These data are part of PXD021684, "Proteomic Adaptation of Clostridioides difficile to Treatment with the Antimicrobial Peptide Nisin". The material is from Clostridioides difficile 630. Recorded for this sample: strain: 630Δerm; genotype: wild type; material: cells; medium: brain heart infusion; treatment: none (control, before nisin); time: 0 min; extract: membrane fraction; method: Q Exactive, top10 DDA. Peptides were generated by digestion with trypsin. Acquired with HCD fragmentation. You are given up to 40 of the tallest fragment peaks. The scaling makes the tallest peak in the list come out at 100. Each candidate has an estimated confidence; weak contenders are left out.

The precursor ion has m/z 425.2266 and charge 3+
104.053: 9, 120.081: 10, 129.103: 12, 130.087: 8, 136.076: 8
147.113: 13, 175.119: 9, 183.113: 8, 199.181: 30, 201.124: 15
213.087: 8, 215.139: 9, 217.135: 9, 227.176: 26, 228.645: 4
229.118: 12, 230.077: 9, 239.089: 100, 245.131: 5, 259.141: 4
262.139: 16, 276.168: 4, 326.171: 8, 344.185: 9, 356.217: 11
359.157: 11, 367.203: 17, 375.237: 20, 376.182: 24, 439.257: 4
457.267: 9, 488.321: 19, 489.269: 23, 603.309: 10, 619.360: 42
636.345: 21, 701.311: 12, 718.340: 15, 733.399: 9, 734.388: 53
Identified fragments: 129.103 [y1-H2O], 130.087 [y1-NH3], 147.113 [y1], 199.181 [a2], 227.176 [b2], 262.139 [y2], 326.171 [int. LET-H2O], 344.185 [int. LET], 356.217 [b3], 359.157 [y3-NH3], 376.182 [y3], 439.257 [b4-H2O], 457.267 [b4], 489.269 [y4], 603.309 [y5], 701.311 [y6-NH3], 718.340 [y6]
Best hit: ILETVDNLNDK
Match confidence: very strong
Could also be: none
Modified residues: none
Elemental formula: C54H92N14O21
Error: +1.4 ppm
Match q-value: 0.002
Precursor neutral mass: 1272.658 Da